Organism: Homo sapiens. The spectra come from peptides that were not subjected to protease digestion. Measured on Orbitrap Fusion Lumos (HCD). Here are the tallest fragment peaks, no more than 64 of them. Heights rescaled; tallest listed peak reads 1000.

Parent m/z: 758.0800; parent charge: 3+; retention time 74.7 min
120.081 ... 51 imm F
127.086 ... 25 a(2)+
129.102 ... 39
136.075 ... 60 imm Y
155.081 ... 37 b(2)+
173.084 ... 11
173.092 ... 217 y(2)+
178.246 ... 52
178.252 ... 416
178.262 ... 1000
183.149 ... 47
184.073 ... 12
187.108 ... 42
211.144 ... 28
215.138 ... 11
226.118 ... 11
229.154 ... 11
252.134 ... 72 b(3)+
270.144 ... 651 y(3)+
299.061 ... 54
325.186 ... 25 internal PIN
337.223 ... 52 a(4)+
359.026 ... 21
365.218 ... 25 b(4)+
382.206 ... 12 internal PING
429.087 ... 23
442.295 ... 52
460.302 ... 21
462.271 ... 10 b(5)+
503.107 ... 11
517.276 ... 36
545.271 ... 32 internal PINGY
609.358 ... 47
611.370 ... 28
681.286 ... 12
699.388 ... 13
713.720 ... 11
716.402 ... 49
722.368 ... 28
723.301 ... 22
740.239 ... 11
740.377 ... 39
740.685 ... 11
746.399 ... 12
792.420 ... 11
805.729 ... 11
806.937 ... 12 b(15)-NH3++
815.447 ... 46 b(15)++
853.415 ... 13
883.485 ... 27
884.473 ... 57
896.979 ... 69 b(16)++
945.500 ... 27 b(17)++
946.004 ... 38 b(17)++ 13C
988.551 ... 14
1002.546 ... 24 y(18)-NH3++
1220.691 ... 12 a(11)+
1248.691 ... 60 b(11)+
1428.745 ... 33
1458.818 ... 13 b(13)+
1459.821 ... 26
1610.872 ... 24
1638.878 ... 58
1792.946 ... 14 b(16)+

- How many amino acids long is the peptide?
  Its length is 21 residues.

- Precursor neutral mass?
  Subtract 1.00728 from the m/z and multiply the result by 3: 2271.218 Da.

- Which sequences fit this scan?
  GPPIPQNQRFIPINGYPIPPG (confidence 99%)

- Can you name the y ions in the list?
  y2 and y3.

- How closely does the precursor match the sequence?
  The calculated m/z equals 758.0794; accordingly, the error equals +0.8 ppm.